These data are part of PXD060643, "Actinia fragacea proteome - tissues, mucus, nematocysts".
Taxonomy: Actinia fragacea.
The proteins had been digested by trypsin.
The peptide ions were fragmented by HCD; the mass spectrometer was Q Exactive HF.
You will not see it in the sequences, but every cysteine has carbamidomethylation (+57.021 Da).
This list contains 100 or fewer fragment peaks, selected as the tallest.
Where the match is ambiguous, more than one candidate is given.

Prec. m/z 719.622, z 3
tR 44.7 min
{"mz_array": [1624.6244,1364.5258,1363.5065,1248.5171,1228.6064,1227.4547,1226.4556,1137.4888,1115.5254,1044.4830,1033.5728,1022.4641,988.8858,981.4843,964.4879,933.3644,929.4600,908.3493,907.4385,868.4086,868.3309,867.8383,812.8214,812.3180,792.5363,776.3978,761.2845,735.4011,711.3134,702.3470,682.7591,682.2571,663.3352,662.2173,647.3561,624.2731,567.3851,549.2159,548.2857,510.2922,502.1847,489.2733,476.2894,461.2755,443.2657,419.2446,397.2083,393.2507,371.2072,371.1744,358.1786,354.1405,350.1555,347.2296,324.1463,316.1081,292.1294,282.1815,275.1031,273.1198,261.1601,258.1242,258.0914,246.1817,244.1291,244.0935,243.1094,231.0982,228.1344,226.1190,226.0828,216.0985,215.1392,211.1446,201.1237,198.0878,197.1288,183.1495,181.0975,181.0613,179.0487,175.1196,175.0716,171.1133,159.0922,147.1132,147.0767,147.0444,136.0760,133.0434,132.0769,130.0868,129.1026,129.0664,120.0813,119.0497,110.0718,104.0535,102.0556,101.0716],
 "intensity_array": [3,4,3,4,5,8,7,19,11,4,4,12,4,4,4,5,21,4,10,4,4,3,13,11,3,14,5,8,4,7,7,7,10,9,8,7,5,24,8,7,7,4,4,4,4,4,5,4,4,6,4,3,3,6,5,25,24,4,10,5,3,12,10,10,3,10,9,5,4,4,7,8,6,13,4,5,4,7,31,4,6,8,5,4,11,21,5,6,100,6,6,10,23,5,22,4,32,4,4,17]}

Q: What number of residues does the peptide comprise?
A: The peptide has 16 residues.

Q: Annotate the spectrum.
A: 179.0487 is y1 +C, 316.1081 is y2 +H, 502.1847 is y3 +W, 662.2173 is y4 +C, 761.2845 is y5 +V, 908.3493 is y6 +F, 1226.4556 is y9 +GTC, 1363.5065 is y10 +H, 682.2571 is y10^2, 812.3180 is y12^2 +PY, 933.3644 is y14^2 +NQ, 292.1294 is b2 +YQ, 867.8383 is y13-NH3^2, 988.8858 is y15-NH3^2, 275.1031 is b2-NH3, 101.0716 is imm Q, 110.0718 is imm H, 120.0813 is imm F, 133.0434 is imm C(cam), 136.0760 is imm Y, 159.0922 is imm W, 682.7591 is y10^2+i, 812.8214 is y12^2+i, 1227.4547 is y9+i

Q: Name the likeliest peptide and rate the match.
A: {"YQNQPYHGTCFVCWHC": "99%"}

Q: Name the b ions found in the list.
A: b2.

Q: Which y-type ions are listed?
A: y1, y2, y3, y4, y5, y6, y9, y10, y12 and y14.